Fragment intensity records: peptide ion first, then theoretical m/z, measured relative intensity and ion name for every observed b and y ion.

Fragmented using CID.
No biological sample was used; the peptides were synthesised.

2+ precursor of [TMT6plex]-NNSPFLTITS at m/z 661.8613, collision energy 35
207.098	25	y2
320.182	25	y3
421.229	25	y4
534.313	12	y5
545.288	50	b3
642.341	25	b4
778.435	25	y7
789.409	25	b5
902.493	100	b6
1003.541	87	b7
1116.625	87	b8

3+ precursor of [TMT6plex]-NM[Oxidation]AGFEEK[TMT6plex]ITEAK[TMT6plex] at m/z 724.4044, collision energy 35
376.276	1	y1
447.313	1	y2
574.376	2	y6(2+)
638.897	2	y7(2+)
677.403	2	y4
691.363	2	b8(2+)
703.419	100	y8(2+)
747.905	1	b9(2+)

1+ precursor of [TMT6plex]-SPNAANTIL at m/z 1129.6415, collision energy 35
317.202	1	b1
528.298	8	b3
599.335	15	b4
602.351	1	y6
670.372	22	b5
784.415	29	b6
813.446	22	y8
885.463	60	b7
998.547	100	b8

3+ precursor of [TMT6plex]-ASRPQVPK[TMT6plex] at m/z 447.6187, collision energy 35
188.642	2	y1(2+)
237.168	10	y2(2+)
272.674	11	b3(2+)
286.702	2	y3(2+)
301.207	3	b1
321.200	6	b4(2+)
376.276	26	y1
385.230	10	b5(2+)
388.239	5	b2
399.258	5	y5(2+)
434.764	18	b6(2+)
473.328	100	y2
477.308	3	y6(2+)
483.290	3	b7(2+)
520.824	6	y7(2+)
544.340	6	b3
572.397	8	y3
641.393	2	b4
797.508	8	y5
868.520	3	b6

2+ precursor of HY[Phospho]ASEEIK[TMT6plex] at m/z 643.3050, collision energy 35
374.226	1	y4(2+)
376.276	48	y1
381.096	61	b2
417.742	3	y5(2+)
452.133	14	b3
453.261	3	y6(2+)
489.360	42	y2
539.165	8	b4
618.402	36	y3
668.208	13	b5
747.445	15	y4
797.250	20	b6
834.477	46	y5
905.514	100	y6
910.334	29	b7
1148.544	34	y7

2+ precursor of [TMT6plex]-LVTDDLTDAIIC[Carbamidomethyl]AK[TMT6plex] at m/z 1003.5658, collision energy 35
343.254	21	b1
376.276	26	y1
442.323	13	b2
447.313	13	y2
543.370	8	b3
607.344	34	y3
617.357	3	y9(2+)
658.397	66	b4
674.871	16	y10(2+)
720.428	57	y4
732.384	2	y11(2+)
773.424	77	b5
782.908	7	y12(2+)
832.442	13	y13(2+)
833.512	30	y5
886.508	28	b6
904.549	100	y6
987.556	39	b7
1019.576	13	y7
1102.583	80	b8
1120.623	33	y8
1173.620	28	b9
1233.707	57	y9
1286.704	36	b10
1348.734	62	y10
1399.788	33	b11
1463.761	10	y11
1559.819	5	b12
1564.809	26	y12
1630.856	13	b13
1663.877	15	y13